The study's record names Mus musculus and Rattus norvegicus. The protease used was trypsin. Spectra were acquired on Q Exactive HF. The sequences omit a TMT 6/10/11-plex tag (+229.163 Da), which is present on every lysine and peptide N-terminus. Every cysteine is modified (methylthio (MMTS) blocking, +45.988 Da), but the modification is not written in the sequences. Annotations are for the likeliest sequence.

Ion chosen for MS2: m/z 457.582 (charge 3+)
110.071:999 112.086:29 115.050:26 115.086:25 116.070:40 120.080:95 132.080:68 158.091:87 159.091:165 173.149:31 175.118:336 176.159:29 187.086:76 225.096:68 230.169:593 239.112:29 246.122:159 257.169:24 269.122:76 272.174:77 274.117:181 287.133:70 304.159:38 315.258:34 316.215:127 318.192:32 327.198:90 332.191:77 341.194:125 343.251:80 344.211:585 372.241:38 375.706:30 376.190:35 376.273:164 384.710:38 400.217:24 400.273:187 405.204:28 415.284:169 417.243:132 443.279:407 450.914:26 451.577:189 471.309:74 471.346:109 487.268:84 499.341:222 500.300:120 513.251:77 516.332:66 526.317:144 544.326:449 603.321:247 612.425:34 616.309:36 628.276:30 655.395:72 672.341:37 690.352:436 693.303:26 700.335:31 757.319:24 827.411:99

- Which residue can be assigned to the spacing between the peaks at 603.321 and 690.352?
  Here the gap is 87.031, a match for serine (S) with its residue mass of 87.032.

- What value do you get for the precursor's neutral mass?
  1369.724 Da = 3 × (m/z − 1.00728).

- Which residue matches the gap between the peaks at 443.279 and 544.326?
  A difference of 101.047 is observed; it matches threonine (T), residue mass 101.048.

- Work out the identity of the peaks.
  imm(H) at 110.071; imm(R-NH3) at 112.086; y1-NH3 at 158.091; imm(W) at 159.091; y1 at 175.118; HS internal at 225.096; intact tag at 230.169; TH internal at 239.112; SW-CO internal at 246.122; SW internal at 274.117; y2-NH3 at 287.133; y2 at 304.159; a1 at 316.215; b4-H2O 2+ at 332.191; b4 2+ at 341.194; b1 at 344.211; b5-H2O 2+ at 375.706; b5 2+ at 384.710; y3-NH3 at 400.217; y6-H2O 2+ at 405.204; a2 at 415.284; y3 at 417.243; b2 at 443.279; prec-H2O 3+ at 451.577; a3 at 516.332; b3-H2O at 526.317; b3 at 544.326; y4 at 603.321; y5-H2O at 672.341; y5 at 690.352; y6 at 827.411

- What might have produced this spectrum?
  NVTHSWIER
Posterior probability: 0.99

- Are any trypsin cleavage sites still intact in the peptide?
  Missed sites: 0.

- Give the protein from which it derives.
  La-related protein 7 (Larp7, Q05CL8, Mus musculus), residues 129 to 137 (other genes whose proteins hold it: 2).

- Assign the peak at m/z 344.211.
  m/z 344.211 is assigned as b1, that is, the first residue (N), charge 1+.

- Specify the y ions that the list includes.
  y1, y2, y3, y4, y5 and y6.